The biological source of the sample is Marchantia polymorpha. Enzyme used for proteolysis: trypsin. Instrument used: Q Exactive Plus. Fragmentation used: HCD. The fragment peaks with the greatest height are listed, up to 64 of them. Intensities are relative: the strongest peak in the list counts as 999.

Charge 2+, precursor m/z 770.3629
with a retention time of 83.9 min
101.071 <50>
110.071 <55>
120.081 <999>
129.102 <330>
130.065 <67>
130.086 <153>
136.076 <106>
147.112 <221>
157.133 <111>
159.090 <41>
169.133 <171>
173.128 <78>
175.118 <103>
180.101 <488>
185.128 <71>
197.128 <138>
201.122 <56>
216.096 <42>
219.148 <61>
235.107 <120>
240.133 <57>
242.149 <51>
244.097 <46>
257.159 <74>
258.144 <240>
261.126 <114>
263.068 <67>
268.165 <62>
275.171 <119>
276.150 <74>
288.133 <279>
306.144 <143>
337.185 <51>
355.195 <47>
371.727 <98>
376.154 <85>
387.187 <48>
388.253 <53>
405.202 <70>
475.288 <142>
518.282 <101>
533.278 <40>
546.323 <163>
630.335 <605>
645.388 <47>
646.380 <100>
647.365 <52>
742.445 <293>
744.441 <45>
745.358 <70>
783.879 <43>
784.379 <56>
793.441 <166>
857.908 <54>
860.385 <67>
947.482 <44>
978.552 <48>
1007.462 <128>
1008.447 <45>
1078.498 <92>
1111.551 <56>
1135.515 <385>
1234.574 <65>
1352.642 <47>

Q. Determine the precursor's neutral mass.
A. The expression (m/z − 1.00728) × 2 evaluates to 1538.711 Da.

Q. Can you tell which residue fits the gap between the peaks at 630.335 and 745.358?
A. Gap: 115.023 | Match: aspartate (D) | Residue mass: 115.027

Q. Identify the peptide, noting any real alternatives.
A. ASFVGAFDDPGPFGR (confident)

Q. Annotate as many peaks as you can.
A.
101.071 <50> none
110.071 <55> none
120.081 <999> imm F
129.102 <330> none
130.065 <67> none
130.086 <153> none
136.076 <106> none
147.112 <221> none
157.133 <111> none
159.090 <41> none
169.133 <171> none
173.128 <78> none
175.118 <103> y1
180.101 <488> none
185.128 <71> none
197.128 <138> none
201.122 <56> none
216.096 <42> none
219.148 <61> none
235.107 <120> none
240.133 <57> none
242.149 <51> none
244.097 <46> none
257.159 <74> none
258.144 <240> none
261.126 <114> none
263.068 <67> none
268.165 <62> none
275.171 <119> none
276.150 <74> none
288.133 <279> b3-H2O
306.144 <143> b3
337.185 <51> none
355.195 <47> none
371.727 <98> none
376.154 <85> none
387.187 <48> none
388.253 <53> none
405.202 <70> none
475.288 <142> none
518.282 <101> none
533.278 <40> b6
546.323 <163> none
630.335 <605> y6
645.388 <47> none
646.380 <100> none
647.365 <52> none
742.445 <293> none
744.441 <45> none
745.358 <70> y7
783.879 <43> none
784.379 <56> none
793.441 <166> none
857.908 <54> none
860.385 <67> y8
947.482 <44> none
978.552 <48> none
1007.462 <128> b10
1008.447 <45> none
1078.498 <92> y10
1111.551 <56> none
1135.515 <385> y11
1234.574 <65> y12
1352.642 <47> none

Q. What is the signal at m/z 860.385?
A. The ion observed at m/z 860.385 is y8. It represents the last 8 residues (DDPGPFGR), charge 1+.